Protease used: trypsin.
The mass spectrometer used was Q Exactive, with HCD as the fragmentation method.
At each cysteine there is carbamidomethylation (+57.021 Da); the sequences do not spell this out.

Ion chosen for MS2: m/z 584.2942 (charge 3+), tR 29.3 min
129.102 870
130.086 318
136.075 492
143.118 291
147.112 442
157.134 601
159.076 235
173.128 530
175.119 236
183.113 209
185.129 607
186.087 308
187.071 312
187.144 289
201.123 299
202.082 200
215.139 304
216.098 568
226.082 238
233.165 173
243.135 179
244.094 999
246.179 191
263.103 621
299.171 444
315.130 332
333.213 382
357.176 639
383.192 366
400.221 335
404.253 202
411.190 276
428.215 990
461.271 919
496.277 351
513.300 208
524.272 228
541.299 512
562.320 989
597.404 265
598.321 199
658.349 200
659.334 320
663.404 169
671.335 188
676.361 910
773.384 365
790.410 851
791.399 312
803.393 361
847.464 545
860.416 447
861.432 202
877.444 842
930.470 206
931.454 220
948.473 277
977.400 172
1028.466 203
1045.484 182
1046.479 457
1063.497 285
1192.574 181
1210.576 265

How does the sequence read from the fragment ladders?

Precursor: m/z 584.2942; charge: 3+; neutral mass: 1749.861 Da.

From the C-terminus, the y series, with water plus one proton (19.018) as its origin:
y1 147.112: +128.094 = K
y2 246.179: +99.067 = V
y3 333.213: +87.034 = S
y4 404.253: +71.040 = A
y5 461.271: +57.018 = G
y6 562.320: +101.049 = T
y7 676.361: +114.041 = N
y8 790.410: +114.049 = N
y9 877.444: +87.034 = S
y10 948.473: +71.029 = A
y11 1063.497: +115.024 = D
y12 1210.576: +147.079 = F
How far from the last y ion to MH+? 540.29 = an unresolved gap

b series read N-terminus first; origin at a proton (1.007):
b2 185.129: +184.122 = possibly A + L/I
b3 299.171: +114.042 = N
b4 428.215: +129.044 = E
b5 541.299: +113.084 = L/I
b7 803.393: +262.094 = possibly D + F, or M + M

From these steps alone: [184.122 Da]NELFDASNNTGASVK. Mass does not tell L from I, so L stands for either.

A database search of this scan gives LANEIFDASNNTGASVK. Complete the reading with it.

Gap 184.122 -> LA (184.121)
Its calculated mass is 1749.853 Da, and the precursor gives 1749.861.

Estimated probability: 99%
Peak assignments: 129.102 = y1-H2O | 130.086 = y1-NH3 | 147.112 = y1 | 157.134 = a2 | 159.076 = int(AS) | 185.129 = b2 | 186.087 = int(AN) | 187.071 = int(DA) | 202.082 = int(SN) | 215.139 = int(EI-CO) | 216.098 = int(NT) | 226.082 = int(NE-H2O) | 243.135 = int(EI) | 244.094 = int(NE) | 246.179 = y2 | 263.103 = int(FD) | 299.171 = b3 | 315.130 = int(ANE) | 333.213 = y3 | 357.176 = int(NEI) | 400.221 = a4 | 404.253 = y4 | 411.190 = b4-NH3 | 428.215 = b4 | 461.271 = y5 | 513.300 = a5 | 524.272 = b5-NH3 | 541.299 = b5 | 562.320 = y6 | 658.349 = y7-H2O | 659.334 = y7-NH3 | 671.335 = b6-NH3 | 676.361 = y7 | 773.384 = y8-NH3 | 790.410 = y8 | 803.393 = b7 | 860.416 = y9-NH3 | 877.444 = y9 | 930.470 = y10-H2O | 931.454 = y10-NH3 | 948.473 = y10 | 1045.484 = y11-H2O | 1046.479 = y11-NH3 | 1063.497 = y11 | 1192.574 = y12-H2O | 1210.576 = y12